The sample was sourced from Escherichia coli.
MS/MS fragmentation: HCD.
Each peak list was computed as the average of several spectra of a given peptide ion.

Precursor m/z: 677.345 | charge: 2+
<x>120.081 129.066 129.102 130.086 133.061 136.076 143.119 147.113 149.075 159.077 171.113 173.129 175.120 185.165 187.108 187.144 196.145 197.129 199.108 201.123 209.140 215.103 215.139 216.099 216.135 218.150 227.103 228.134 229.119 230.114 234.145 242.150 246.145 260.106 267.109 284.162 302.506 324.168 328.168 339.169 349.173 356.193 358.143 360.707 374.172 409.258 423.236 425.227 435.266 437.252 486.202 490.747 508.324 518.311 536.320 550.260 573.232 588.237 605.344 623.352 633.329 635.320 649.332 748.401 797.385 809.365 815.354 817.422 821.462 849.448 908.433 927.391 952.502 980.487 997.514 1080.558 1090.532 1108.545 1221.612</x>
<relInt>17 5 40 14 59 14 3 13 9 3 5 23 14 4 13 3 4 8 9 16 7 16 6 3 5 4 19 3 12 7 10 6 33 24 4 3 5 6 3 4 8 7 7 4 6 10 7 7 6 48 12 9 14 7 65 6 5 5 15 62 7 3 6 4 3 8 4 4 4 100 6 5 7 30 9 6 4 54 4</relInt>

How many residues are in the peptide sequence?
It has 12 residues.

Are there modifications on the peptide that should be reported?
Modifications to report: none.

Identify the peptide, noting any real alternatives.
TVVHVSPEMQIN (prob. 99%)

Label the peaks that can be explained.
133.061 → y1 +N
246.145 → y2 +I
201.123 → b2 +TV
437.252 → b4 +VH
536.320 → b5 +V
623.352 → b6 +S
360.707 → b7 2+ +P
849.448 → b8 +E
425.227 → b8 2+
980.487 → b9 +M
490.747 → b9 2+
1108.545 → b10 +Q
228.134 → y2-H2O
229.119 → y2-NH3
356.193 → y3-H2O
518.311 → b5-H2O
605.344 → b6-H2O
1090.532 → b10-H2O
173.129 → a2
409.258 → a4
508.324 → a5
821.462 → a8
952.502 → a9
1080.558 → a10
187.108 → internal VS
199.108 → internal PE-CO
227.103 → internal PE
242.150 → internal QI
260.106 → internal MQ
284.162 → internal VSP
324.168 → internal HVS
358.143 → internal PEM
423.236 → internal VHVS
435.266 → internal VVHV
486.202 → internal PEMQ

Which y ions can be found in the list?
y1 and y2.